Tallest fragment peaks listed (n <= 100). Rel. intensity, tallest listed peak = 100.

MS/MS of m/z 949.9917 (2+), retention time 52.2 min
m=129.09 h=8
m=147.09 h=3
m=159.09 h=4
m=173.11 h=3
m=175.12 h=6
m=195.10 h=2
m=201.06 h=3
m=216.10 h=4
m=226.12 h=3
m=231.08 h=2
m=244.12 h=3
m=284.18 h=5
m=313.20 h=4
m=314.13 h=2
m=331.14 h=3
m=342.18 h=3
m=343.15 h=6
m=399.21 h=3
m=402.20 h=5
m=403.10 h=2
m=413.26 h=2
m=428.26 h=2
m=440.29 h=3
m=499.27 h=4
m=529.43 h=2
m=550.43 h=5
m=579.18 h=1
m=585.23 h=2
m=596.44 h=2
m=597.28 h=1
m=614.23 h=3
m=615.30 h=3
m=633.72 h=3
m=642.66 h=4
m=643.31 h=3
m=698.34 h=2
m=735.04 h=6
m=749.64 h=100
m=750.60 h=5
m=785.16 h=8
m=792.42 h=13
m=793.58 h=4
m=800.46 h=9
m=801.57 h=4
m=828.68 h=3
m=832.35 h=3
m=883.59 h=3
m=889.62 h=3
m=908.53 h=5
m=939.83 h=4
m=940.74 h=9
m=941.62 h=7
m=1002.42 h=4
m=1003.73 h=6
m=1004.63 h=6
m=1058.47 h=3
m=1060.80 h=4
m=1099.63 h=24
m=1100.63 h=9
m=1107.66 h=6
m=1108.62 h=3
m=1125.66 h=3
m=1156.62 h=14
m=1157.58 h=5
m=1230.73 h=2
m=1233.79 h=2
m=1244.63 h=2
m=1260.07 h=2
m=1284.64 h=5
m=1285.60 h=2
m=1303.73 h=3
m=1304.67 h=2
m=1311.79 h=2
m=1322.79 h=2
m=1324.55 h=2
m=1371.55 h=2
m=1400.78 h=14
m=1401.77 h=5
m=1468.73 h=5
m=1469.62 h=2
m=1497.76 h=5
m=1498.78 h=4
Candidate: SKDAPPFGPPIPNGTTFR
Probability correct: 99%
Error: +0.1 ppm | Matched intensity: 60% | Bonds covered: 9 of 17 | Source protein: Signal-induced proliferation-associated 1-like protein 3 (Sipa1l3, G3X9J0) | Residues: 764-781 | Neutral mass: 1897.969 Da | Order taken from the database: S1-K2, P9-I11, P12-F17
Peak assignments: 175.12 is y1, 216.10 is b2, 313.20 is b3-H2O, 331.14 is b3, 402.20 is b4, 499.27 is b5, 550.43 is y10^2, 749.64 is y14^2, 785.16 is y15^2, 792.42 is y7, 793.58 is y7 isotope, 800.46 is b8, 801.57 is b8 isotope, 940.74 is p-H2O^2, 1099.63 is y10, 1100.63 is y10 isotope, 1107.66 is b11, 1108.62 is b11 isotope, 1156.62 is y11, 1157.58 is y11 isotope, 1303.73 is y12, 1304.67 is y12 isotope, 1400.78 is y13, 1401.77 is y13 isotope, 1497.76 is y14, 1498.78 is y14 isotope

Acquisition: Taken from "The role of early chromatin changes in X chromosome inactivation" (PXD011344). Organism of origin: Mus musculus. Recorded for this sample: strain: TX1072 female embryonic stem cell line or derived clone; material: embryonic stem cell nuclear extract; extract: anti-FLAG immunoprecipitation, on-bead digest. Protease for the digest: trypsin. Setup: Orbitrap Fusion, HCD. Low-resolution MS/MS; allow 0.5 m/z on fragment masses.